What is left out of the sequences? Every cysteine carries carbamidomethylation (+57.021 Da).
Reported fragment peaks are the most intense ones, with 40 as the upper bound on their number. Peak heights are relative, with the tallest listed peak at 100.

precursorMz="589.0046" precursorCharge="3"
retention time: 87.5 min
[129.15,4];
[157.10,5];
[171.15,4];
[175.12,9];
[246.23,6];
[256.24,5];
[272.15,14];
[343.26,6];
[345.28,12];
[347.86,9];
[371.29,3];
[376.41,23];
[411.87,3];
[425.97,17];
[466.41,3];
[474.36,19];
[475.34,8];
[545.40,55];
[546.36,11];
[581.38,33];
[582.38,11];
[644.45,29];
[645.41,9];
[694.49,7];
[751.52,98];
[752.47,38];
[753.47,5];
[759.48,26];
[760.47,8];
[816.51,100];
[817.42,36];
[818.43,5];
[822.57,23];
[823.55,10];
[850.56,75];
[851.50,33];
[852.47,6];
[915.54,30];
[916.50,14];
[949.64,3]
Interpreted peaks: 816.51 -> y_8, 751.52 -> b_7, 850.56 -> b_8, 545.40 -> y_5, 752.47 -> b_7 iso1, 817.42 -> y_8 iso1, 581.38 -> b_5, 851.50 -> b_8 iso1, 915.54 -> y_9, 644.45 -> y_6, 759.48 -> y_7, 376.41 -> b_7++, 474.36 -> y_4, 425.97 -> b_8++, 916.50 -> y_9 iso1, 345.28 -> y_3, 546.36 -> y_5 iso1, 582.38 -> b_5 iso1, 645.41 -> y_6 iso1, 347.86 -> b_6++, 175.12 -> y_1, 694.49 -> b_6, 246.23 -> y_2, 256.24 -> b_2, 157.10 -> y_1-H2O, 129.15 -> a_1, 949.64 -> b_9, 466.41 -> b_4
Peptide candidates:
- RVPLDLGVVGDVAEVAR, probability 0.99
PTMs: none | Molecular formula: C77H133N23O24 | Error: +1.5 ppm | Share of listed intensity explained: 88% | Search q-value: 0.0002 | Source protein: Pyruvate dehydrogenase [ubiquinone] (poxB, A0A7Y7US09) | Residues: 301-317 | Neutral mass: 1763.992 Da

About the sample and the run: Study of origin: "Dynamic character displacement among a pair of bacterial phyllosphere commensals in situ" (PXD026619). The study covers Rhizobium sp. Leaf68 and Sphingomonas sp. Leaf257. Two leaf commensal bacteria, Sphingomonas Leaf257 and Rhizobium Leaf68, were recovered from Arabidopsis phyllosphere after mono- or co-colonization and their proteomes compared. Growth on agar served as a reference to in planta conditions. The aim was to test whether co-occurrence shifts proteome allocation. Digested with trypsin. These are HCD spectra acquired on Orbitrap Fusion. Fragment tolerance: 0.5 m/z.